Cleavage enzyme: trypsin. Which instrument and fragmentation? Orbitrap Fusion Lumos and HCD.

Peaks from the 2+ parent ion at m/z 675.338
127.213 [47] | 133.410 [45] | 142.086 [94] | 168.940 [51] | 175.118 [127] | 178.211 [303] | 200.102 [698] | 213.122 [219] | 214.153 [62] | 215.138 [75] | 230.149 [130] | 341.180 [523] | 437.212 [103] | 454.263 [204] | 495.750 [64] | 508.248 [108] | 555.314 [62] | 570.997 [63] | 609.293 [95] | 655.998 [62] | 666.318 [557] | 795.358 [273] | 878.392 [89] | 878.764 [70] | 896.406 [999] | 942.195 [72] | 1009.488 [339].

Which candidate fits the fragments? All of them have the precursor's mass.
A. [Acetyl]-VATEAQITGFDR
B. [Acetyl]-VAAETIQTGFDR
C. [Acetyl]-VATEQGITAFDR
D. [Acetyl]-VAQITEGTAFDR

(D)

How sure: 0.99
Peak labels: 175.118 (y1) | 437.212 (y3) | 508.248 (y4) | 609.293 (y5) | 666.318 (y6) | 795.358 (y7) | 896.406 (y8) | 1009.488 (y9) | 142.086 (b1) | 213.122 (b2) | 341.180 (b3) | 454.263 (b4) | 555.314 (b5) | 878.392 (y8-H2O) | 200.102 (internal-AQ) | 215.138 (internal-IT)